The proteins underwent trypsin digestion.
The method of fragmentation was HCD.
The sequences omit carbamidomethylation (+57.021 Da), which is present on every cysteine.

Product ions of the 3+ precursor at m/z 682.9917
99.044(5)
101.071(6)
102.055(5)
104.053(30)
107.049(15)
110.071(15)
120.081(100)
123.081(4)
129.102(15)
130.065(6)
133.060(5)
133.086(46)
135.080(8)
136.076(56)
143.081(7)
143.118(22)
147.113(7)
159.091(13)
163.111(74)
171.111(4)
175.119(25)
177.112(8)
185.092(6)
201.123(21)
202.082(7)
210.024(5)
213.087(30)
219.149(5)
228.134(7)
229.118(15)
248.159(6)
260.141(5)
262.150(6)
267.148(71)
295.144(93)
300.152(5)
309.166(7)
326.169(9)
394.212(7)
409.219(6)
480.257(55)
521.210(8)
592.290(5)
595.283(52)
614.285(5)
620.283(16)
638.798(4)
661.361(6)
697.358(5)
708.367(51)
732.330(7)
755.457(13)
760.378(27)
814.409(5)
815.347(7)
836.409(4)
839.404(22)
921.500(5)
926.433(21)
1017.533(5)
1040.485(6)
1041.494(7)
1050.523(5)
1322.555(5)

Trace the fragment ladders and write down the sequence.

The precursor's neutral mass is 2045.953 Da, given m/z 682.9917 and charge 3+.

Take water plus a proton (19.018) as the start and read the y series from the C-terminus:
y1 175.119: +156.101 = R
y2 262.150: +87.031 = S
y3 409.219: +147.069 = F
y4 480.257: +71.038 = A
y5 595.283: +115.026 = D
y6 708.367: +113.084 = L/I
y7 839.404: +131.037 = M
y8 926.433: +87.029 = S
y9 1040.485: +114.052 = N
Spacing between the final y ion and MH+: 1006.48 = an unread stretch

b series, reading in from the N-terminus, initial value a proton (1.007):
b2 295.144: +294.137 = possibly F + F
b3 394.212: +99.068 = V

Joining the ladders at b 394.212 and y 1040.485: 613.27 = an unread stretch

What the steps support is <gap 294.137>V<gap 613.27>NSMLDAFSR; they leave the rest open. L = Leu or Ile.

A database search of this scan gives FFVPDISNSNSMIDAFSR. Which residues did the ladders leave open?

The gap of 294.137 is FF, calculated 294.137.
The gap of 613.27 is PDISNS, calculated 613.271.
The whole peptide comes to 2045.952 Da, against 2045.953 measured.

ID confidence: almost certain, 99%
Explained peaks:
| m/z | ion |
|---|---|
| 175.119 | y1 +R |
| 262.150 | y2 +S |
| 409.219 | y3 +F |
| 480.257 | y4 +A |
| 595.283 | y5 +D |
| 708.367 | y6 +I |
| 839.404 | y7 +M |
| 926.433 | y8 +S |
| 1040.485 | y9 +N |
| 295.144 | b2 +FF |
| 394.212 | b3 +V |
| 267.148 | a2 |
| 185.092 | int(PD-28) |
| 201.123 | int(IS) |
| 202.082 | int(SN) |
| 213.087 | int(PD) |
| 229.118 | int(DI) |
| 326.169 | int(PDI) |
| 104.053 | imm. M |
| 120.081 | imm. F |
| 1041.494 | y9 13C |